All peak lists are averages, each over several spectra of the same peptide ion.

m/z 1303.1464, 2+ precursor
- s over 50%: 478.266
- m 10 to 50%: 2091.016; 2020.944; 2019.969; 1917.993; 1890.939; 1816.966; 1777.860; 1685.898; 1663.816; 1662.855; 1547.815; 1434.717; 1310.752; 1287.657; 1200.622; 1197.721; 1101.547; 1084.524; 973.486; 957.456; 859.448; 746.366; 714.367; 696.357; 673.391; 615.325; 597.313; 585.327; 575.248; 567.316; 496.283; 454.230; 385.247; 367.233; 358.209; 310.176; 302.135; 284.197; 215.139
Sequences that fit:
1. GLLTEAELDDIF[Deamidated]SVQNLMHPAYK	0.99
Mods: deamidation on F12 | Elemental formula: C117H181N27O38S | Protein match: Aspartate ammonia-lyase (aspA, P0AC38) | Taxon: Escherichia coli | Residues whose order the peaks leave open: G1-L3, E5-A6, L8-D9, D10-F12, P20-A21, Y22-K23
Peak labels: y2 310.18, y4 478.27, y5 615.33, y6 746.37, y7 859.45, y8 973.49, y9 1101.55, y10 1200.62, y11 1287.66, y14 1663.82, y17 2020.94, b3 284.20, b4 385.25, b6 585.33, b7 714.37, y9-NH3 1084.52, b4-H2O 367.23, b5-H2O 496.28, b6-H2O 567.32, b7-H2O 696.36, int LT 215.14, int TEA 302.14

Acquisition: The sample analysed here came from Escherichia coli. Peptide fragmentation: HCD.